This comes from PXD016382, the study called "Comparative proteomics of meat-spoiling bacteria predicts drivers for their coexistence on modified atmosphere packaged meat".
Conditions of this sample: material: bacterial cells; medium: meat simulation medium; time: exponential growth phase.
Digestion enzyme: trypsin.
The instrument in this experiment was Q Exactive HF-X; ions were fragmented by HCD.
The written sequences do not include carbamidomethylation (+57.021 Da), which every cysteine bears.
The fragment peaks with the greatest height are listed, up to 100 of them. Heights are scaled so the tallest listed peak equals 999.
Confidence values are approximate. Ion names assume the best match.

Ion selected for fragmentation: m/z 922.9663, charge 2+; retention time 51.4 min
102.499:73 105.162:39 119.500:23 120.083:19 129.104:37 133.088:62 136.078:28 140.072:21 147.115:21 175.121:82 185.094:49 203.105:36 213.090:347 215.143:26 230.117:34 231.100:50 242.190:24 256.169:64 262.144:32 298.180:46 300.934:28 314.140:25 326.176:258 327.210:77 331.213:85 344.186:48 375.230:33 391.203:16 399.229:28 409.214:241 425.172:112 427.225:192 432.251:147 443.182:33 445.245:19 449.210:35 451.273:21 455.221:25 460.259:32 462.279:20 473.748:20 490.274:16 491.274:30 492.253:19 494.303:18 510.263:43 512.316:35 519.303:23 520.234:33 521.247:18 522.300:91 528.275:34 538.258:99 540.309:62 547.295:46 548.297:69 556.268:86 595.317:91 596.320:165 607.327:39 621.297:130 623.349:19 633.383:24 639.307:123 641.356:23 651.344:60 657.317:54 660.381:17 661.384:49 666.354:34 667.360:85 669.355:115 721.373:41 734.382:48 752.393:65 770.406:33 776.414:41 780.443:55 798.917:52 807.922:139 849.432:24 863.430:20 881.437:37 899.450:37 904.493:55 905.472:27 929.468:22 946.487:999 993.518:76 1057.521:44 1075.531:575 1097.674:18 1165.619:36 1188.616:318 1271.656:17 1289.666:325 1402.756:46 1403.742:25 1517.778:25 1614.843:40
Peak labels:
175.121  y1
331.213  y3
460.259  y4
607.327  y5
721.373  y6
849.432  y7
946.487  y8
473.748  y8²⁺
1075.531  y9
1188.616  y10
1289.666  y11
1402.756  y12
1517.778  y13
1614.843  y14
807.922  y14²⁺
231.100  b2
443.182  b4
556.268  b5
657.317  b6
770.406  b7
899.450  b8
929.468  y8-NH3
1057.521  y9-H2O
1271.656  y11-H2O
798.917  y14-H2O²⁺
213.090  b2-H2O
425.172  b4-H2O
538.258  b5-H2O
639.307  b6-H2O
752.393  b7-H2O
881.437  b8-H2O
203.105  a2
528.275  a5
215.143  internal LT
314.140  internal TPD
326.176  internal PDL
344.186  internal TIE
427.225  internal TPDL
540.309  internal PDLTI
669.355  internal PDLTIE
120.083  immonium F
Match: ETPDLTIEPQNFEGVR
Certainty: confident
Mods: none; Molecular formula: C80H125N21O29; Calculated monoisotopic mass: 1843.8952 Da; Error: +12.4 ppm; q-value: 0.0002; Order not shown by the fragments: E1-T2, G14-V15